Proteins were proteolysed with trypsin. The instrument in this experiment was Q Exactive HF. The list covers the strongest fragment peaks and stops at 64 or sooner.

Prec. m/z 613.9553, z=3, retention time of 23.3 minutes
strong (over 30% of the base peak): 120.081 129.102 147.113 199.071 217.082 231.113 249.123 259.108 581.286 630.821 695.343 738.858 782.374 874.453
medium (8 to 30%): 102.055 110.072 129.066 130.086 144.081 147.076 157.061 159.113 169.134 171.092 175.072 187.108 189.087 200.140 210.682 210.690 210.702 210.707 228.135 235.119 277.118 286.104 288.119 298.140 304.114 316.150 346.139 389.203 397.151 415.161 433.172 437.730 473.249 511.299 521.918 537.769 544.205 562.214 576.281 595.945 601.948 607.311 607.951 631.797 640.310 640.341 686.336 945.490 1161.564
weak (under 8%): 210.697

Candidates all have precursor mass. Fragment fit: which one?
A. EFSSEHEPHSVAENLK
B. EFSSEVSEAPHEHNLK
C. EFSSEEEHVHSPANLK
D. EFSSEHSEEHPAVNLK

EFSSEVSEAPHEHNLK, listed as B.

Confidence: confident, 99%
Annotated peaks: 102.055 is a1 | 110.072 is imm H | 120.081 is imm F | 129.102 is y1-18 | 130.086 is y1-17 | 147.076 is internal SS-28 | 147.113 is y1 | 157.061 is internal SS-18 | 159.113 is internal VS-28 | 175.072 is internal SS | 187.108 is internal VS | 189.087 is internal SE-28 | 199.071 is internal SE-18 | 200.140 is internal NL-28 | 217.082 is internal SE | 228.135 is internal NL | 235.119 is internal PH | 249.123 is a2 | 259.108 is b2-18 | 277.118 is b2 | 286.104 is internal SSE-18 | 288.119 is internal SEA | 298.140 is internal EAP | 304.114 is internal SSE | 316.150 is internal SEV | 346.139 is b3-18 | 389.203 is y6^2 | 433.172 is b4-18 | 437.730 is y7^2 | 473.249 is y8^2 | 511.299 is y4 | 521.918 is y14^3 | 537.769 is y9^2 | 562.214 is b5-18 | 581.286 is y10^2 | 607.951 is precursor-18^3 | 630.821 is y11^2 | 640.341 is y5 | 686.336 is y12-18^2 | 695.343 is y12^2 | 738.858 is y13^2 | 782.374 is y14^2 | 874.453 is y7 | 945.490 is y8 | 1161.564 is y10